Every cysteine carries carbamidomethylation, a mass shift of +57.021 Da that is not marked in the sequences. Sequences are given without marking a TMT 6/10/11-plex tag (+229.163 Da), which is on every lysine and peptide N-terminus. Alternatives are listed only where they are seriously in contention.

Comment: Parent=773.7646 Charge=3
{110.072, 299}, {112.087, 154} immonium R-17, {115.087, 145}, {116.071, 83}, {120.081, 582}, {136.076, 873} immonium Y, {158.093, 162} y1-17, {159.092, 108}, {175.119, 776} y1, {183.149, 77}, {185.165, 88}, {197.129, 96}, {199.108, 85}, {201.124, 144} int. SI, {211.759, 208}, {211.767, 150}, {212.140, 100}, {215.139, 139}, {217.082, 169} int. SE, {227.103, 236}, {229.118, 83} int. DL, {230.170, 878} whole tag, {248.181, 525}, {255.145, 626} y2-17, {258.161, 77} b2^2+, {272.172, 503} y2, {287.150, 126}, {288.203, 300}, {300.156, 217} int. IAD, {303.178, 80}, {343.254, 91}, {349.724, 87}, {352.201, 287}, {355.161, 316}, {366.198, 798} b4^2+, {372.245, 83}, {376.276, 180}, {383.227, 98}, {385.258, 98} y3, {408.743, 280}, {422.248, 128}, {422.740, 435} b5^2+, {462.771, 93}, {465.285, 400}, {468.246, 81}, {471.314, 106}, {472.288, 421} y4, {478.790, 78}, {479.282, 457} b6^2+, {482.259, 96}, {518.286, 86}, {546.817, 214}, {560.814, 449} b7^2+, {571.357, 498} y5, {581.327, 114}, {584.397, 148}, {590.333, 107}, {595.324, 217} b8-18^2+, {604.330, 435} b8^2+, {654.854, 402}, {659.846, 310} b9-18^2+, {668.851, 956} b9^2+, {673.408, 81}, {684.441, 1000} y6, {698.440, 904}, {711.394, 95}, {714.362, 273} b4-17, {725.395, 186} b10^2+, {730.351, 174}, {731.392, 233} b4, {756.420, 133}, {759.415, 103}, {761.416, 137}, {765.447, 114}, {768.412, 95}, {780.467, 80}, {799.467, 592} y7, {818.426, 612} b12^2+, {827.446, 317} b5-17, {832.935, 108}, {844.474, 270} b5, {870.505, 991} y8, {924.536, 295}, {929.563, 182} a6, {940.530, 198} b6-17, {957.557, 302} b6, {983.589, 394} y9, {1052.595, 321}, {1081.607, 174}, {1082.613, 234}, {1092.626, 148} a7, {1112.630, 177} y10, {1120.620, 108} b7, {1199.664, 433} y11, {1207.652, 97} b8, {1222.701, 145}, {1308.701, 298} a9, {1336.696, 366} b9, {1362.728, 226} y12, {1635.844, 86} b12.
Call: ERSEIIYSEIADLVSIPR (0.98)
Modifications: only the fixed ones; Molecular formula: C100[13C]4H172N25[15N]O33; Mass error: +1.5 ppm; Matched intensity: 63%; Bonds covered: 15 of 17; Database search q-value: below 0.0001; Precursor neutral mass: 2318.272 Da; Residues the ladder does not order: E1-R2, S3-E4

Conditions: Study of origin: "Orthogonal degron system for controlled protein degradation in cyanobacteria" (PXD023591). Source organism: Synechococcus elongatus PCC 7942 = FACHB-805. The sample: strain: PCC 7942; method: TMT labelling, nanoLC-MS/MS Q Exactive HF-X, HCD DDA; mixed conditions: uninduced, 2 h induced, 4 h induced degron system (3 replicates each). Proteolysis: trypsin.